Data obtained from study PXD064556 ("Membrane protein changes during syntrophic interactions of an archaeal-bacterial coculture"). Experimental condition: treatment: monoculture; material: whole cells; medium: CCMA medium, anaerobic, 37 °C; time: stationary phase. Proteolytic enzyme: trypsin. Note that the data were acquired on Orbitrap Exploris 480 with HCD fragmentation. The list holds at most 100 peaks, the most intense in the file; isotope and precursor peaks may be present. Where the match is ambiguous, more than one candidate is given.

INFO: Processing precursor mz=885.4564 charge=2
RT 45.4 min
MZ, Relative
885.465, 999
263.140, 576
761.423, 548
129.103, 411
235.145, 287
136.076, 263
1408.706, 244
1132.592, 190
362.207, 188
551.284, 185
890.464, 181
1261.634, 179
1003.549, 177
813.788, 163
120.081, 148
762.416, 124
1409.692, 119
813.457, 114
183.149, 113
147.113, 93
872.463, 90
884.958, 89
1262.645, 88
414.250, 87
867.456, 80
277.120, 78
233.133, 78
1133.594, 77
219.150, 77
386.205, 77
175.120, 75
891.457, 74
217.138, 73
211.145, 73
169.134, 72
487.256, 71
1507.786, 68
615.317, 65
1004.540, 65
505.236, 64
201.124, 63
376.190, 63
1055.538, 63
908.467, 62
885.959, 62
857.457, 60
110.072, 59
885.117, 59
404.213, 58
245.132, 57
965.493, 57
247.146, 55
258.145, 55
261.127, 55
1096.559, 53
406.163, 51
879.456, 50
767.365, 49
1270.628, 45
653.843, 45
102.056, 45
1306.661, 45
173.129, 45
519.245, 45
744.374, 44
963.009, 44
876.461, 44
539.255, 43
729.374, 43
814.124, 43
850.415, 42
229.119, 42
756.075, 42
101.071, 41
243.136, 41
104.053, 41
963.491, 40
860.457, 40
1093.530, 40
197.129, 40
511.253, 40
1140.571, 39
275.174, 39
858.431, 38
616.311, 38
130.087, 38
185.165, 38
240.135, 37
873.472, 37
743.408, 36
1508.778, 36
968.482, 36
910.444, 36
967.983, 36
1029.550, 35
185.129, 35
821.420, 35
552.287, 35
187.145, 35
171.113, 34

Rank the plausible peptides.
VYVFEELEPIFEQK
Confidence in the match: 99%
Other possibilities: none

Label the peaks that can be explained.
263.140 (b2), 761.423 (y6), 129.103 (y1-18), 235.145 (a2), 136.076 (imm Y), 1408.706 (y11), 1132.592 (y9), 362.207 (b3), 551.284 (y4), 890.464 (y7), 1261.634 (y10), 1003.549 (y8), 120.081 (imm F), 183.149 (int(PI-28)), 147.113 (y1), 872.463 (y7-18), 1262.645 (y10+i), 277.120 (int(FE)), 1133.594 (y9+i), 219.150 (int(VF-28)), 386.205 (y3-18), 211.145 (int(PI)), 487.256 (int(EPIF)), 1507.786 (y12), 615.317 (int(PIFEQ)), 376.190 (int(VFE)), 404.213 (y3), 245.132 (b2-18), 247.146 (int(VF)), 258.145 (y2-17), 406.163 (int(FEE)), 767.365 (b6), 102.056 (imm E), 519.245 (int(FEEL)), 539.255 (int(YVFE)), 101.071 (imm Q), 243.136 (int(EL)), 275.174 (y2), 130.087 (y1-17), 873.472 (y7-18+i), 743.408 (y6-18), 1508.778 (y12+i), 552.287 (y4+i)

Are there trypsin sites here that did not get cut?
No.

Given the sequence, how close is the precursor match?
The mass error is +3.3 ppm, as the calculated m/z is 885.4535.

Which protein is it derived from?
Indolepyruvate oxidoreductase subunit IorA (iorA2, Q6LZB6, Methanococcus maripaludis), residues 274 to 287.